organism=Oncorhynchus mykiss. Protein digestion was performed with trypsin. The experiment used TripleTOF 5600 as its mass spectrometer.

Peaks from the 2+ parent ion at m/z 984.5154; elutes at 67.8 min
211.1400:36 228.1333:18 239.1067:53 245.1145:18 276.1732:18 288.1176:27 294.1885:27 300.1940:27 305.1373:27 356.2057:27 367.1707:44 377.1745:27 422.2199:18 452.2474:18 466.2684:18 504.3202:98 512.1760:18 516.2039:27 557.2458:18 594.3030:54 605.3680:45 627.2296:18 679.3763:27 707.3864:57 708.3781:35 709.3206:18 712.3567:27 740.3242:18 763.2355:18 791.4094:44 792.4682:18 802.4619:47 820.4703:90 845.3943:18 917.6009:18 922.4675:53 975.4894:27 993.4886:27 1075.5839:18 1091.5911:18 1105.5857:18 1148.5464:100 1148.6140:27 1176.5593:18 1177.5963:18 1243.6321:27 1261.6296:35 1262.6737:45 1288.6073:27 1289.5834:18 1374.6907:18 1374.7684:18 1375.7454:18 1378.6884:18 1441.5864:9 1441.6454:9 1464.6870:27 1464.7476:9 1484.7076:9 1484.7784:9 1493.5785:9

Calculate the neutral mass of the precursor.
(m/z − 1.00728) × 2 = 1967.016 Da.

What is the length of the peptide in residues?
It contains 17 residues.

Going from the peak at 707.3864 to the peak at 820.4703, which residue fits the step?
gap=113.0839; residue=leucine or isoleucine (L/I); residue mass=113.0841

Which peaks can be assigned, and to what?
y4 at 504.3202, y5 at 605.3680, y8 at 922.4675, y10 at 1148.5464, y11 at 1261.6296, b3 at 367.1707, b5 at 594.3030, b6 at 707.3864, b7 at 820.4703, b10 at 1177.5963, b13 at 1464.6870, y11-H2O at 1243.6321, y13-H2O at 1484.7784, b7-H2O at 802.4619, a7 at 792.4682, int QV at 228.1333, int GET at 288.1176

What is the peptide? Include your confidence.
HTQVQILPEMGETPLFK
Assignment confidence: secure

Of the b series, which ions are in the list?
b3, b5, b6, b7, b10 and b13.

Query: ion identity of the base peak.
m/z 1148.5464 is y10: the last 10 residues (PEMGETPLFK), charge 1+.

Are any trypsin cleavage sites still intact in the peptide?
It has none.